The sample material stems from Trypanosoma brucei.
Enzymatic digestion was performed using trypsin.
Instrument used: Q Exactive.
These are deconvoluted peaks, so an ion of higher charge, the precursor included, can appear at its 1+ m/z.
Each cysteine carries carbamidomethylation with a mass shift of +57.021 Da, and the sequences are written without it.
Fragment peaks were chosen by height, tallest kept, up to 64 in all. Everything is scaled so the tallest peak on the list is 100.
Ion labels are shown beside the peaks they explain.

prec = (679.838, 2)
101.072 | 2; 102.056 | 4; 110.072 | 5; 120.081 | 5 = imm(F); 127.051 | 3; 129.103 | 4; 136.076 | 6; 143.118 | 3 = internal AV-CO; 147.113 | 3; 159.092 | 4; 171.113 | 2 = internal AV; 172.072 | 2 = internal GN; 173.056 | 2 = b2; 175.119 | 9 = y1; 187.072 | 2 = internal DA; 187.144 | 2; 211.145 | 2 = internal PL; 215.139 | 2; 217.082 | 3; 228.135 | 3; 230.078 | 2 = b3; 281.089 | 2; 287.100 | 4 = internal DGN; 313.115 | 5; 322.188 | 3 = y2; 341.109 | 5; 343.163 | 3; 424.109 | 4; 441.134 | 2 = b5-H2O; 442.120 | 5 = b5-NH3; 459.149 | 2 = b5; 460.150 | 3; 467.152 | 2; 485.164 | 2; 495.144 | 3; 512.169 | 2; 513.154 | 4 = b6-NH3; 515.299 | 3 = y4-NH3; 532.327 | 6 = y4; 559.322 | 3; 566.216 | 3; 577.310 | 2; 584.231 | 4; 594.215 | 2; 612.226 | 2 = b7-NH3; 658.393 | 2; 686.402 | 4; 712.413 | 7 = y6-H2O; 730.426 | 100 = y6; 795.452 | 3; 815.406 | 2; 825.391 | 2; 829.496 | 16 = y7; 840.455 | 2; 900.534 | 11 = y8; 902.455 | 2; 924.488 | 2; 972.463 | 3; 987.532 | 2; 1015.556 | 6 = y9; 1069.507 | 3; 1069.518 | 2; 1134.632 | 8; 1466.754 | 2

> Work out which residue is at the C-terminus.
R, arginine.

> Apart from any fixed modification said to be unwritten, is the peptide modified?
No, there is none to report.

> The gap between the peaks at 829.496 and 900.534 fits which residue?
The match is alanine (A): gap 71.038, residue mass 71.037.

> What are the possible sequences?
* GDGNDAVPTPLFR (99%)

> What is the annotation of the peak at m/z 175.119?
That's y1 at m/z 175.119, in other words the last residue (R), charge 1+.

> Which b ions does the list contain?
b2, b3 and b5.

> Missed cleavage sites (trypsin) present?
There are none.

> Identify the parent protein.
Paraflagellar rod component (Tb10.6k15.1510, Q38A81), residues 148 to 160.